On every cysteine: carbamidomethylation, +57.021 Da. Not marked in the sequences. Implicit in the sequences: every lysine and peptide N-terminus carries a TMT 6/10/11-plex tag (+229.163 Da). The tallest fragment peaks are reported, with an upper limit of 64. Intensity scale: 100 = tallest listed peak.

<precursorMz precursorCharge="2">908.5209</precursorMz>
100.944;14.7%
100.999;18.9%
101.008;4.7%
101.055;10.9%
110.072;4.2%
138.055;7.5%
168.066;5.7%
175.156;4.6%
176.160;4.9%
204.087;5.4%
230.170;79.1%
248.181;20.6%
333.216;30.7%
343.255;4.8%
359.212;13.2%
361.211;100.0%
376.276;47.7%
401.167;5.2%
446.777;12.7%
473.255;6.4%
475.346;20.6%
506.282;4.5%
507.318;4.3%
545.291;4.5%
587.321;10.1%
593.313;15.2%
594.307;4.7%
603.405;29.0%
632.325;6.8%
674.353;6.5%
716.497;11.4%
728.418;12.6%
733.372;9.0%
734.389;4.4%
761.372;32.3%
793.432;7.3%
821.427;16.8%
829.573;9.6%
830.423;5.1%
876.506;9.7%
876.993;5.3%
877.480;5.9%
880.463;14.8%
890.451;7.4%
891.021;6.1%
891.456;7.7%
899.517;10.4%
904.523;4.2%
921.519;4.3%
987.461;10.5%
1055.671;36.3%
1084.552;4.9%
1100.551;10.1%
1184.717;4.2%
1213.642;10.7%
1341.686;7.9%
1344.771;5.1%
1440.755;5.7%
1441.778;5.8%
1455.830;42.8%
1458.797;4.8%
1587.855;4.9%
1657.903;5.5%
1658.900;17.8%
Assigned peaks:
376.28,y1+ +K
475.35,y2+ +V
603.41,y3+ +Q
716.50,y4+ +I
829.57,y5+ +L
1055.67,y7+ +PE
1184.72,y8+ +E
1455.83,y11+ +PSS
728.42,y11++
361.21,b1+ +M
545.29,b3+ +PS
632.33,b4+ +S
761.37,b5+ +E
987.46,b7+ +PE
1100.55,b8+ +L
1213.64,b9+ +I
1341.69,b10+ +Q
1440.76,b11+ +V
333.22,a1+
733.37,a5+
899.52,parent-H2O++
401.17,int. PSSE
230.17,whole tag
Match: MPSSEPELIQVK
Est. probability: 99%
Observed mass: 1815.027 Da; Order not shown by the fragments: P2-S3, P6-E7

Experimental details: Source organism: Rattus norvegicus. Sample details: material: adenohypophysis; multiplexed conditions: negative control and GnRH (gonadorelin) treated. Proteolysis was carried out with trypsin. For these measurements the instrument was Q Exactive HF and fragmentation was done by HCD.